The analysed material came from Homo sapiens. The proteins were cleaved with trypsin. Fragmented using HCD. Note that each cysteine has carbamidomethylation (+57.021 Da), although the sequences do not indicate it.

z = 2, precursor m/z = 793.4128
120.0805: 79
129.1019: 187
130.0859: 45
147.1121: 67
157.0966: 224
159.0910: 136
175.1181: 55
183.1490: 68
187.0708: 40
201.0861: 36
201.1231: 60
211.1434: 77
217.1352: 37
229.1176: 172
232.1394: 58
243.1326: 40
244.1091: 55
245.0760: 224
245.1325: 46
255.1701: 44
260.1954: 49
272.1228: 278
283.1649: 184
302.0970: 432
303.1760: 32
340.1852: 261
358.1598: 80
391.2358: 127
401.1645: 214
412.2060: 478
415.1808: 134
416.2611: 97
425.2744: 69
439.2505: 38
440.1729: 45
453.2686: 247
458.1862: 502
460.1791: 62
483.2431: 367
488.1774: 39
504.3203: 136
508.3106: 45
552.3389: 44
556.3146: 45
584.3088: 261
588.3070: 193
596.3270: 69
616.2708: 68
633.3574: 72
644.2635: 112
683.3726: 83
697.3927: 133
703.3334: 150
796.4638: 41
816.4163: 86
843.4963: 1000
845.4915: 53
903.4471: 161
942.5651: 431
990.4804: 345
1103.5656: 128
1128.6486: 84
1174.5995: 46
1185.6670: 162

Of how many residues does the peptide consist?
Number of residues: 13.

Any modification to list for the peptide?
Yes, this peptide carries carbamylation on the N-terminus.

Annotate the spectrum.
147.1121 → y1 +K
260.1954 → y2 +I
391.2358 → y3 +M
504.3203 → y4 +I
633.3574 → y5 +E
843.4963 → y7 +PL
942.5651 → y8 +V
1128.6486 → y9 +W
1185.6670 → y10 +G
157.0966 → b1 +[Carbamyl]-L
272.1228 → b2 +D
401.1645 → b3 +E
458.1862 → b4 +G
644.2635 → b5 +W
130.0859 → y1-NH3
556.3146 → y9-NH3(2+)
440.1729 → b4-H2O
129.1019 → a1
616.2708 → a5
183.1490 → int PL-CO
187.0708 → int EG
211.1434 → int PL
217.1352 → int IM-CO
243.1326 → int LE
244.1091 → int GW
245.0760 → int DE
245.1325 → int IM
302.0970 → int DEG
340.1852 → int PLE
439.2505 → int VPLE
453.2686 → int PLEI
488.1774 → int DEGW
584.3088 → int PLEIM
697.3927 → int PLEIMI
159.0910 → immonium W

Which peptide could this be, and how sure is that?
1) [Carbamyl]-LDEGWVPLEIMIK (confidence 0.99)

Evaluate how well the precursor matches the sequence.
A theoretical m/z of 793.4184 puts the error at -7.0 ppm.

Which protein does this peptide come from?
Lupus La protein (SSB, P05455), residues 42 to 54.

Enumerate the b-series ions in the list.
b1, b2, b3, b4 and b5.